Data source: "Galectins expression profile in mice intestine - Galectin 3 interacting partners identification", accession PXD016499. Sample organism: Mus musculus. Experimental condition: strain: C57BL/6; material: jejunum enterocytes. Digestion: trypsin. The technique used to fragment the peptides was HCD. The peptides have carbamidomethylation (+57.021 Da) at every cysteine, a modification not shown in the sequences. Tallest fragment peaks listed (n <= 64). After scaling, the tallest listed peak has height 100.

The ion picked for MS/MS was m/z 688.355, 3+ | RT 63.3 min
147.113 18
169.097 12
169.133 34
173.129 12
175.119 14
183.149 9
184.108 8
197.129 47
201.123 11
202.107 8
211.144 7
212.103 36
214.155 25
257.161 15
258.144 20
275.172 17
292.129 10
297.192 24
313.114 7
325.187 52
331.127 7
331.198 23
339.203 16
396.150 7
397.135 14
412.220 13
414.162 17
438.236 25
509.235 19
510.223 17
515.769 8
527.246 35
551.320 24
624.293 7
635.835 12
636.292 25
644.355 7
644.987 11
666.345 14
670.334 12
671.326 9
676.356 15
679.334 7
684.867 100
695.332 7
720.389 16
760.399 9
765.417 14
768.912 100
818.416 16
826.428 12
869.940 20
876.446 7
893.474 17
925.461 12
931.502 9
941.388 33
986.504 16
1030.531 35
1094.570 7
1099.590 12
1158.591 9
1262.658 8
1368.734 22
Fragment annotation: 147.113 y1 +K | 275.172 y2 +Q | 438.236 y3 +Y | 551.320 y4 +I | 666.345 y5 +D | 765.417 y6 +V | 893.474 y7 +Q | 1030.531 y8 +H | 515.769 y8 2+ | 1158.591 y9 +Q | 1368.734 y11 +PL | 684.867 y11 2+ | 720.389 y12 2+ +A | 768.912 y13 2+ +P | 826.428 y14 2+ +D | 869.940 y15 2+ +S | 197.129 b2 +(+26)-LG | 325.187 b3 +Q | 412.220 b4 +S | 527.246 b5 +D | 624.293 b6 +P | 695.332 b7 +A | 257.161 y2-H2O | 258.144 y2-NH3 | 876.446 y7-NH3 | 676.356 y11-NH3 2+ | 760.399 y13-NH3 2+ | 925.461 y16-NH3 2+ | 509.235 b5-H2O | 510.223 b5-NH3 | 169.133 a2 | 297.192 a3 | 169.097 int PA | 183.149 int PL-CO | 211.144 int PL | 292.129 int YQ | 313.114 int QSD-H2O | 331.127 int QSD | 339.203 int PLQ | 644.355 int PAPLQH
Possible identities:
1. (+26)-LGQSDPAPLQHQVDIYQK (90%)
Mods: an acetaldehyde adduct on the N-terminus | Calculated mass: 2062.0484 Da | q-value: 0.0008 | Neutral mass: 2062.043 Da | Residues the ladder does not order: L1-G2, P8-L9